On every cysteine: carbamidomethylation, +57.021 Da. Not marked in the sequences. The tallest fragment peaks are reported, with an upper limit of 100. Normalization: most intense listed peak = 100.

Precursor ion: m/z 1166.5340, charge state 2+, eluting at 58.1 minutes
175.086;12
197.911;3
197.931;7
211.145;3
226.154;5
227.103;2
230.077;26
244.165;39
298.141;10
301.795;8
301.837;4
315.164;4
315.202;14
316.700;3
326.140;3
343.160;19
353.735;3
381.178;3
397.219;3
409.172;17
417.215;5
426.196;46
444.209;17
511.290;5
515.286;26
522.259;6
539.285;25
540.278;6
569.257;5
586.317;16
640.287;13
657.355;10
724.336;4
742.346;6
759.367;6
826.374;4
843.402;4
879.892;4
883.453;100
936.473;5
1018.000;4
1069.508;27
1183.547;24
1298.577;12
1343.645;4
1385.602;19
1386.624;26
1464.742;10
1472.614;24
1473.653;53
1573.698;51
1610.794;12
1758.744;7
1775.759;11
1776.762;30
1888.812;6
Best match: DNLTLW[Oxidation]TSSDNGEPEAAAEAPK
Certainty: 90%
Elemental formula: C98H150N26O40; Theoretical neutral mass: 2331.0503 Da; Share of listed intensity explained: 67%; Backbone bonds with an ion: 16 of 21; Protein's organism: Sordaria macrospora; Order not fixed by the main ion series: D1-N2, T7-S8, G12-E13, P14-E15, P21-K22
Fragment matches: 226.154 (y2-18) | 227.103 (int EP) | 230.077 (b2) | 244.165 (y2) | 298.141 (int PEA) | 315.164 (a3) | 315.202 (y3) | 326.140 (b3-17) | 343.160 (b3) | 417.215 (int TLW[Oxidation]) | 426.196 (b4-18) | 444.209 (b4) | 515.286 (y5) | 539.285 (b5-18) | 569.257 (int PEAAAE) | 586.317 (y6) | 657.355 (y7) | 742.346 (b6-17) | 759.367 (b6) | 843.402 (b7-17) | 879.892 (y17-17^2) | 883.453 (y9) | 1069.508 (y11) | 1183.547 (y12) | 1298.577 (y13) | 1385.602 (y14) | 1573.698 (y16) | 1758.744 (y17-17) | 1775.759 (y17) | 1888.812 (b18)

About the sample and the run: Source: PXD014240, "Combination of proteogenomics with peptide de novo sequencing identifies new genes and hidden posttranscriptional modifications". The biological material was derived from Sordaria macrospora. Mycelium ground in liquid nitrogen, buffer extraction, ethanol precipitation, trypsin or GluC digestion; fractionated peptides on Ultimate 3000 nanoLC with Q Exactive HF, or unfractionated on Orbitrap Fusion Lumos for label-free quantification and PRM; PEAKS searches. Experimental condition: strain: R19027 (wild type); genotype: wild type; genome: PRJNA391581; material: mycelium; time: 7 days; medium: BMM liquid medium; method: trypsin digestion, pH 8. The protease here was trypsin.